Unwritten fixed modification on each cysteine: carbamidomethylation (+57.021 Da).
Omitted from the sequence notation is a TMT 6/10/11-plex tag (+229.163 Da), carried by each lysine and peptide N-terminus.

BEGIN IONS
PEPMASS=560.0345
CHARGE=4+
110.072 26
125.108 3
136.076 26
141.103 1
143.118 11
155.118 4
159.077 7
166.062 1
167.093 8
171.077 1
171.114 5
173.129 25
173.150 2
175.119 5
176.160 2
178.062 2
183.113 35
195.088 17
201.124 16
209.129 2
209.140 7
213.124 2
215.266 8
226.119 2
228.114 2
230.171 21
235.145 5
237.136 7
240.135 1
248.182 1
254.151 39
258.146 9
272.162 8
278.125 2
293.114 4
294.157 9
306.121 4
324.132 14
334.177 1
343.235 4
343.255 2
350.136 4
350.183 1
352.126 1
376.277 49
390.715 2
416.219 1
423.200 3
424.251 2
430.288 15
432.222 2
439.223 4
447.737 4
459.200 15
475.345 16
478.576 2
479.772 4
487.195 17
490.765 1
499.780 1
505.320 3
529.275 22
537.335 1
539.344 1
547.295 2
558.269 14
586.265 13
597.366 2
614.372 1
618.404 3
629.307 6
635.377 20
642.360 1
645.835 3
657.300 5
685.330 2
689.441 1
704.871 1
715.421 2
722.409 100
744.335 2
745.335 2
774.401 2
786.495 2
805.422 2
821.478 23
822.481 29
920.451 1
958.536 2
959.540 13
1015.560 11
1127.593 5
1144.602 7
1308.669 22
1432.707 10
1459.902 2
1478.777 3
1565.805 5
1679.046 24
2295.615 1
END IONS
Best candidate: LSPSTSGPHSHDYLPQER 0.90
Formula: C94[13C]4H150N27[15N]O32
Calculated monoisotopic mass: 2236.1075 Da
Bonds covered: 11 of 17
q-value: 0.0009
From protein: Helicase MOV-10 (MOV10, Q9HCE1)
Residues whose order the peaks leave open: P3-S4, S6-H9, S10-H11, Q16-E17
Ions assigned:
- 136.076: immonium Y
- 110.072: immonium H
- 529.275: y4
- 230.171: cleaved tag
- 430.288: b2
- 1432.707: b12
- 175.119: y1
- 343.255: b1
- 547.295: b9++
- 805.422: y6
- 432.222: y3
- 715.421: b5
- 614.372: b4
- 642.360: y5
- 920.451: y7

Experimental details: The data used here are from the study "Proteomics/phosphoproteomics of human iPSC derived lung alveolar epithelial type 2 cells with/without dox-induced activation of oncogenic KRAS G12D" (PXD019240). This one is from Homo sapiens. Recorded for this sample: strain: iPSC line with NKX2-1 GFP and SFTPC tdTomato reporters; material: iPSC-derived alveolar epithelial type 2 cells; genotype: doxycycline-inducible KRAS G12D in AAVS1; extract: whole proteome; tmt mix: doxycycline vs vehicle. Protein digestion was performed with trypsin. Instrument = Q Exactive HF-X. Fragment m/z values are singly charged equivalents where a charge could be assigned, and as recorded otherwise.